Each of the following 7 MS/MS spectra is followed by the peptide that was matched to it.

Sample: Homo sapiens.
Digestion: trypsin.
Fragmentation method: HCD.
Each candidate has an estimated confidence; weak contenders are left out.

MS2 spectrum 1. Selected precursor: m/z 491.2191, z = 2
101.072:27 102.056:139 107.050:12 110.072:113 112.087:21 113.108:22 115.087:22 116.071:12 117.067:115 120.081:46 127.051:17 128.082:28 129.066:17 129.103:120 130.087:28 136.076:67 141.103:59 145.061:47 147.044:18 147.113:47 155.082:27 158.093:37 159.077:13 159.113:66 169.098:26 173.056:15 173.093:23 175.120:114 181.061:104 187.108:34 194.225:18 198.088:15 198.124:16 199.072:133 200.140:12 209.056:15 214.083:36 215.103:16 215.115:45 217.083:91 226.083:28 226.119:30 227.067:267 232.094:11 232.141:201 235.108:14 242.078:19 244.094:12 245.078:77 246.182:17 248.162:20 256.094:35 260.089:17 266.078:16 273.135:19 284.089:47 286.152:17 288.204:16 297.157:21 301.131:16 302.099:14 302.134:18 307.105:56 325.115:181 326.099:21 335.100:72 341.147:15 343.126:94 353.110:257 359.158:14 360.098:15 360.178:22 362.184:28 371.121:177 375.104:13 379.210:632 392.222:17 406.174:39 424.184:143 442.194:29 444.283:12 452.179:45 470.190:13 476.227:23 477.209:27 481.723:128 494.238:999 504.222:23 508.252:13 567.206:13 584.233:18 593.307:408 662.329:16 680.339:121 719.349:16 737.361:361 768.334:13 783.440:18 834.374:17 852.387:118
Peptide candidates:
1) Q(+0.98)DGSVDFGR (confidence 99%)
Modified residues: deamidation on Q1
Protein: Fibrinogen beta chain (FGB, P02675)
Taxon: Homo sapiens
Neutral mass: 980.424 Da
Fragment matches: y1 175.12, y2 232.14, y3 379.21, y4 494.24, y5 593.31, y5++ 297.16, y6 680.34, y7 737.36, y8 852.39, b2 245.08, b3 302.10, y1-NH3 158.09, y2-NH3 215.12, y3-NH3 362.18, y4-H2O 476.23, y4-NH3 477.21, y6-H2O 662.33, y7-H2O 719.35, y7-H2O++ 360.18, y8-H2O 834.37, b2-H2O 227.07, b3-H2O 284.09, b4-H2O 371.12, b5-H2O 470.19, a1 102.06, a2 217.08, GS-CO internal 117.07, GS-H2O internal 127.05, GS internal 145.06, SV-CO internal 159.11, SV-H2O internal 169.10, DG internal 173.06, SV internal 187.11, VD internal 215.10, DGS-H2O internal 242.08, DGS internal 260.09, SVD internal 302.13, DGSV internal 359.16, imm. R-NH3 112.09, imm. F 120.08

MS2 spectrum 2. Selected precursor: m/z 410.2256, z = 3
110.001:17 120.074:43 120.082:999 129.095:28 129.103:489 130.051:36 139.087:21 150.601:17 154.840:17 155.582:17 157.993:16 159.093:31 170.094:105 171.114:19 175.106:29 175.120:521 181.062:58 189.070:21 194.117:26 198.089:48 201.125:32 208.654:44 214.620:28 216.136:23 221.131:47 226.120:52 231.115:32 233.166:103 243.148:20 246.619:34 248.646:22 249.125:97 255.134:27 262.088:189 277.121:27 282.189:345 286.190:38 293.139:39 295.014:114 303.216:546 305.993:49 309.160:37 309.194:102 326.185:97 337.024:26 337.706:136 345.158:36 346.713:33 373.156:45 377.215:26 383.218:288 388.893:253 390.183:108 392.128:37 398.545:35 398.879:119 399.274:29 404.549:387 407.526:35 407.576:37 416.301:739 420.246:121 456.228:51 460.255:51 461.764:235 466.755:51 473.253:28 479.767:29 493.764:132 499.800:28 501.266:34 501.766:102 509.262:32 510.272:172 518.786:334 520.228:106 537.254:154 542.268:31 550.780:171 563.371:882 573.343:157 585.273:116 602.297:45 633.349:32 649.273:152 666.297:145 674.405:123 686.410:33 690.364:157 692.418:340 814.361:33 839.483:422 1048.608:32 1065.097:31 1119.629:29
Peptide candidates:
1) KNM(+15.99)FEFLKR (confidence 99%)
Modified residues: oxidation on M3
Protein: 7-alpha-hydroxycholest-4-en-3-one 12-alpha-hydroxylase (CYP8B1, Q9UNU6)
Taxon: Homo sapiens
Neutral mass: 1227.655 Da
Fragment matches: y1 175.12, y2 303.22, y3 416.30, y3++ 208.65, y4 563.37, y4++ 282.19, y5 692.42, y5++ 346.71, y6 839.48, y6++ 420.25, y7++ 493.76, b2 243.15, b3 390.18, b4 537.25, b5 666.30, y2-NH3 286.19, y3-NH3 399.27, y5-H2O 674.41, y5-H2O++ 337.71, y7-CH4SO++ 461.76, y8-NH3++ 542.27, b2-NH3 226.12, b3-CH4SO 326.19, b3-NH3 373.16, b4-CH4SO 473.25, b4-NH3 520.23, b5-CH4SO 602.30, b5-NH3 649.27, a4 509.26, precursor-CH4SO+++ 388.89, precursor-NH3+++ 404.55, FE-CO internal 249.13, NM(+15.99) internal 262.09, FE internal 277.12, imm. F 120.08

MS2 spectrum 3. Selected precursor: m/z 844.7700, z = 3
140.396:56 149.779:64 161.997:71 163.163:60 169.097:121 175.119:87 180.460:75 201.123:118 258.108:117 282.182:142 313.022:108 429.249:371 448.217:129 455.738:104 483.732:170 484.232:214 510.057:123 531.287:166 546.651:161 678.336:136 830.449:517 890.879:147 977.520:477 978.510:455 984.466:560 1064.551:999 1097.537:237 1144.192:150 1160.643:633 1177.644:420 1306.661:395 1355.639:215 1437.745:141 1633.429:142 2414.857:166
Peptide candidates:
1) LDRDPASGTALQEISFWLNLER at M+1 (confidence 85%)
Modified residues: none
Protein: Cytoplasmic dynein 1 heavy chain 1 (DYNC1H1, Q14204)
Taxon: Homo sapiens
Neutral mass: 2531.288 Da (M+1 peak)
Fragment matches: y1 175.12, y4 531.29, y6 830.45, y7 977.52, y8 1064.55, y9 1177.64, y10 1306.66, b10 984.47, b11 1097.54, b9-H2O++ 448.22, b10-H2O++ 483.73, b10-NH3++ 484.23, a2 201.12, PA internal 169.10, QE internal 258.11

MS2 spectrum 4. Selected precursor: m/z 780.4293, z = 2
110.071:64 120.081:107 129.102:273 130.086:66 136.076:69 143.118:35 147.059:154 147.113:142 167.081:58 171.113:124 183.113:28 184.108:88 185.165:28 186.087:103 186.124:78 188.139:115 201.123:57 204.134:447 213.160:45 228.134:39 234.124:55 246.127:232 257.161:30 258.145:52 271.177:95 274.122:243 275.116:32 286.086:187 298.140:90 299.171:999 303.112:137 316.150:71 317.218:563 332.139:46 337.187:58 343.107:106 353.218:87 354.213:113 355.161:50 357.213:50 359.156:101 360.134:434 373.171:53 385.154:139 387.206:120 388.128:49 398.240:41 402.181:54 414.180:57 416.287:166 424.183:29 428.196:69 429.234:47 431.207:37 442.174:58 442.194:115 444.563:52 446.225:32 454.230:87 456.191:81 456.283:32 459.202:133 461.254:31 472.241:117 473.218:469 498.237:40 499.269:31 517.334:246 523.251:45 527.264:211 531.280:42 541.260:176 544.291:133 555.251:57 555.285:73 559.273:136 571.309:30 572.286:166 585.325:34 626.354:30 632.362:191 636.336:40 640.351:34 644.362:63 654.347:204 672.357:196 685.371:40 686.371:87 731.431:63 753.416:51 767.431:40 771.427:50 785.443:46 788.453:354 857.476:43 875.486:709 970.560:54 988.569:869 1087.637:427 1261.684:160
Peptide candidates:
1) (+43.01)-LGQMVLSGVDTVLGK (confidence 99%)
Modified residues: carbamylation on the N-terminus
Protein: Perilipin-3 (PLIN3, O60664)
Taxon: Homo sapiens
Neutral mass: 1558.844 Da
Fragment matches: y1 147.11, y2 204.13, y3 317.22, y4 416.29, y5 517.33, y6 632.36, y7 731.43, y8 788.45, y9 875.49, y10 988.57, y11 1087.64, b4 473.22, b5 572.29, b6 685.37, y1-NH3 130.09, y7-H2O++ 357.21, y9-H2O 857.48, y10-H2O 970.56, b4-NH3 456.19, a1 129.10, a2 186.12, a5 544.29, precursor-H2O++ 771.43, LG-CO internal 143.12, LG internal 171.11, LS-H2O internal 183.11, VL-CO internal 185.17, GQ internal 186.09, LS internal 201.12, VL internal 213.16, LSG internal 258.15, VDT-H2O internal 298.14, VDT internal 316.15, SGVD internal 359.16, GVDT internal 373.17, DTVL internal 429.23

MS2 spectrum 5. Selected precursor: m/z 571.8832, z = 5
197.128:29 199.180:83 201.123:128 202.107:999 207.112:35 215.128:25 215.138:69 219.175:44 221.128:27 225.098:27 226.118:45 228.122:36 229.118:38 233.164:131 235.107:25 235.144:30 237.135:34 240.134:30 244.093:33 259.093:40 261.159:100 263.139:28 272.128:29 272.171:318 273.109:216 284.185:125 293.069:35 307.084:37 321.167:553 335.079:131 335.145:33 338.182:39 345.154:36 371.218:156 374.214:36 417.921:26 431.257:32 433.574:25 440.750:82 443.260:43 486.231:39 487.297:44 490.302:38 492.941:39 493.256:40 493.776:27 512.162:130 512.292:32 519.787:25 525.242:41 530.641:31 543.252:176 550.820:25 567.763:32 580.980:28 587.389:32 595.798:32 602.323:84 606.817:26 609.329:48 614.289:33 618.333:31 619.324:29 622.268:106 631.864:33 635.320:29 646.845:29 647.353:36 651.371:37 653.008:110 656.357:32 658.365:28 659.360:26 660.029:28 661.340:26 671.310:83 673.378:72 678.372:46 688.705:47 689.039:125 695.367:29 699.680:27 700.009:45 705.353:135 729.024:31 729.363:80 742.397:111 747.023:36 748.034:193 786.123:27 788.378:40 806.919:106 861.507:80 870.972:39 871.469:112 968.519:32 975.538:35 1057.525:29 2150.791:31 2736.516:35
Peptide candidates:
1) KGGGEGGAGADEEKEQSHRPFLMLQAR (confidence 99%)
Modified residues: none
Protein: Inhibin beta A chain (INHBA, P08476)
Taxon: Homo sapiens
Neutral mass: 2854.380 Da
Fragment matches: y3 374.21, y4 487.30, y5 618.33, y8 975.54, y11++ 678.37, y12++ 742.40, y13++ 806.92, y14++ 870.97, y14+++ 580.98, y17++ 1057.53, y17+++ 705.35, y18+++ 729.02, y19+++ 748.03, b6 486.23, b7 543.25, b7++ 272.13, b8 614.29, b9 671.31, b3-NH3 226.12, b6-NH3++ 235.11, b7-H2O 525.24

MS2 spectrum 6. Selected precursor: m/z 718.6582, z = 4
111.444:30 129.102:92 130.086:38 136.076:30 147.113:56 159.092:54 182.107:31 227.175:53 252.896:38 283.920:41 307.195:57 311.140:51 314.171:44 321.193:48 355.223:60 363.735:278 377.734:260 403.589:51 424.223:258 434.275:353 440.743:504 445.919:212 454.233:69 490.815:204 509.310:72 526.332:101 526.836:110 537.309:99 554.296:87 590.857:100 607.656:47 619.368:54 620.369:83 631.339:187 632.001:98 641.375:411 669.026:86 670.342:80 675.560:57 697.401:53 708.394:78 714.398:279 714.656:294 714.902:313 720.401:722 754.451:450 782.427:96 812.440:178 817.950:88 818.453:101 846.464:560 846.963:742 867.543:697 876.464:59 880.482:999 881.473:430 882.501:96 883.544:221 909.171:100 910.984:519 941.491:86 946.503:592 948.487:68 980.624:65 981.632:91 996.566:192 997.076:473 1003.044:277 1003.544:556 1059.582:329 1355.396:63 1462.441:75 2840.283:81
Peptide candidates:
1) GSRLNIIIIAEGAIDRNGKPISSSYVK (confidence 90%)
Modified residues: none
Protein: ATP-dependent 6-phosphofructokinase, liver type (PFKL, P17858)
Taxon: Homo sapiens
Neutral mass: 2870.604 Da
Fragment matches: y1 147.11, y6 670.34, y8 880.48, y8++ 440.74, y12+++ 445.92, y14++ 782.43, y15++ 817.95, y16++ 846.46, y17++ 910.98, y17+++ 607.66, y18++ 946.50, y18+++ 631.34, y19++ 1003.04, y19+++ 669.03, y20++ 1059.58, b6 641.38, b6++ 321.19, b7 754.45, b7++ 377.73, b8 867.54, b8++ 434.28, b9 980.62, b9++ 490.82, b10++ 526.33, b11++ 590.86, b12++ 619.37, b19++ 996.57, b26+++ 909.17, y1-H2O 129.10, y1-NH3 130.09, precursor-NH3++++ 714.40, II internal 227.18, IAE internal 314.17, imm. Y 136.08, b10++ isotope 526.84, y15++ isotope 818.45, y16++ isotope 846.96, y19++ isotope 1003.54

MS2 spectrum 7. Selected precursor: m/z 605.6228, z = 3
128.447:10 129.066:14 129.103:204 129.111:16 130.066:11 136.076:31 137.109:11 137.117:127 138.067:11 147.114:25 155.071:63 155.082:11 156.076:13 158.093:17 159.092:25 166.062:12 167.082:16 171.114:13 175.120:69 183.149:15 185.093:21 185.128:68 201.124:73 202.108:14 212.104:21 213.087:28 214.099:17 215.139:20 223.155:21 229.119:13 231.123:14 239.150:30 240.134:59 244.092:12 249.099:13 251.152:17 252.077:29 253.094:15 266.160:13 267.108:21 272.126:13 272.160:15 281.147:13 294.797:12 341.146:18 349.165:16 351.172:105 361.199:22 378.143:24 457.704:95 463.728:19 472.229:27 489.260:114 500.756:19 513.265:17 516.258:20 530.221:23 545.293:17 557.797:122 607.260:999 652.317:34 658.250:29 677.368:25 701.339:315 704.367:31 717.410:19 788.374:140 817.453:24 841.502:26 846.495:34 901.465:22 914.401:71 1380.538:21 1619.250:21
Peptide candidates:
1) KQHEEFDLSPDQWR (confidence 99%)
Modified residues: none
Protein: Telomerase-binding protein EST1A (SMG6, Q86US8)
Taxon: Homo sapiens
Neutral mass: 1813.847 Da
Fragment matches: y1 175.12, y2 361.20, y3 489.26, y5 701.34, y5++ 351.17, y6 788.37, y7 901.47, b5 652.32, b7 914.40, b7++ 457.70, y1-NH3 158.09, y3-NH3 472.23, b2-H2O 239.15, b2-NH3 240.13, PDQ internal 341.15, imm. W 159.09